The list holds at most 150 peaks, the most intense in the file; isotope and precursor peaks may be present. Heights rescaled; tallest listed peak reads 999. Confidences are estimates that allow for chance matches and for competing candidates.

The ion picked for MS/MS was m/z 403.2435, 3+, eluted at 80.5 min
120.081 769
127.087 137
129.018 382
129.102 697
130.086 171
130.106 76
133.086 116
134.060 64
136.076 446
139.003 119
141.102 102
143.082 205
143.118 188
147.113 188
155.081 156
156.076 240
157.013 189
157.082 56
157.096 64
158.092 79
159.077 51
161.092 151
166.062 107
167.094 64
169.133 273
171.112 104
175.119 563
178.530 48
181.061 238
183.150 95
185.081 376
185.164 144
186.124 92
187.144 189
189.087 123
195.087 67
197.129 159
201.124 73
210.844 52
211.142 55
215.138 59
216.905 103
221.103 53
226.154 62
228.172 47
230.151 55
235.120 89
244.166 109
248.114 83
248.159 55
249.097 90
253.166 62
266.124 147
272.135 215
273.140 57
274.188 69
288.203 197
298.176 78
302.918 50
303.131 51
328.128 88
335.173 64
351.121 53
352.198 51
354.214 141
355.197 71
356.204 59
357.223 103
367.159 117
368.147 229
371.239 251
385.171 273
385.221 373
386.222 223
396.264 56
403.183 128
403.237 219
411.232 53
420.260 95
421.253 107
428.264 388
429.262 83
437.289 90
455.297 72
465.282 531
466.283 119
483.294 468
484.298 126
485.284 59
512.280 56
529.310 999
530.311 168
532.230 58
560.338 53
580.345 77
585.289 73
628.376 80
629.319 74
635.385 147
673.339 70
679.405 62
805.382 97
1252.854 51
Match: KGPLSPVTGPVR
Chance of being right: 0.99
Precursor error: +0.2 ppm
Matched intensity: 29%
Cleavages seen: 9 of 11
From protein: RRM domain-containing protein (KXV57_006857, A0A9P8NG75)
Protein's organism: Aspergillus fumigatus
Precursor neutral mass: 1206.709 Da
Order not shown by the fragments: K1-G2, P3-L4
Peaks accounted for:
  175.119 y1 +R
  274.188 y2 +V
  371.239 y3 +P
  428.264 y4 +G
  529.310 y5 +T
  628.376 y6 +V
  186.124 b2 +KG
  396.264 b4 +PL
  483.294 b5 +S
  580.345 b6 +P
  158.092 y1-NH3
  354.214 y3-NH3
  411.232 y4-NH3
  512.280 y5-NH3
  133.086 b3-H2O²⁺
  465.282 b5-H2O
  455.297 a5
  298.176 int(PLS)
  355.197 int(GPLS)
  466.283 b5-H2O iso1
  484.298 b5 iso1
  530.311 y5 iso1

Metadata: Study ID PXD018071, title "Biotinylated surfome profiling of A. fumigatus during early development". The sample derives from Aspergillus fumigatus CEA10. Sample details: strain: CEA10; extract: SDS buffer extract. Proteolytic enzyme: trypsin. Acquired on Q Exactive HF.